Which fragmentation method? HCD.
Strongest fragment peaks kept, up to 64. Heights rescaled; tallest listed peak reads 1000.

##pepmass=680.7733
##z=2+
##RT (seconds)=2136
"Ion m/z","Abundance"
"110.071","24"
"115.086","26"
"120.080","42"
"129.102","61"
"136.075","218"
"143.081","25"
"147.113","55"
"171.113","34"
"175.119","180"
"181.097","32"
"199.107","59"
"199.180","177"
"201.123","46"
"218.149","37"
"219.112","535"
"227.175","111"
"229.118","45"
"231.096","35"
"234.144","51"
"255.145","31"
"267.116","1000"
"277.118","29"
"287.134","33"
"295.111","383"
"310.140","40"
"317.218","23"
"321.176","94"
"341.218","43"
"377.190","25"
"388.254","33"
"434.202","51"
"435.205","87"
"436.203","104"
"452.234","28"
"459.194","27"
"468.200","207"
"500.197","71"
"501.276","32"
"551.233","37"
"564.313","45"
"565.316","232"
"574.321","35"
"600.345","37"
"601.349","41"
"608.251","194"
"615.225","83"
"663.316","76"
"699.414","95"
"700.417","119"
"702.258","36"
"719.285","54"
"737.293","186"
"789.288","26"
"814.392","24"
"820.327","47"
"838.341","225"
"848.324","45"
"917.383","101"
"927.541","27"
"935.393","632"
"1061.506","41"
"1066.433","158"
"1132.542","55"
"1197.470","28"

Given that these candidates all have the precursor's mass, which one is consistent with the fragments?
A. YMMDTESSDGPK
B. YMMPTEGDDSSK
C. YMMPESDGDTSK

B. Count of matched b and y ions: 6 for A, 13 for B and 8 for C.

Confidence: 0.99
Ions assigned:
- 267.116: a2+
- 935.393: y9+
- 295.111: b2+
- 838.341: y8+
- 136.075: Imm-Y
- 468.200: y9++
- 608.251: y6+
- 737.293: y7+
- 1066.433: y10+
- 436.203: y4+
- 917.383: y9-H2O+
- 321.176: y3+
- 615.225: internal-PTEGDD
- 500.197: internal-PTEGD
- 129.102: y1-H2O+
- 199.107: internal-PT
- 147.113: y1+
- 719.285: y7-H2O+
- 234.144: y2+
- 820.327: y8-H2O+
- 551.233: y5+
- 231.096: internal-TE
- 171.113: internal-PT-CO
- 181.097: internal-PT-H2O
- 1197.470: y11+
- 459.194: y9-H2O++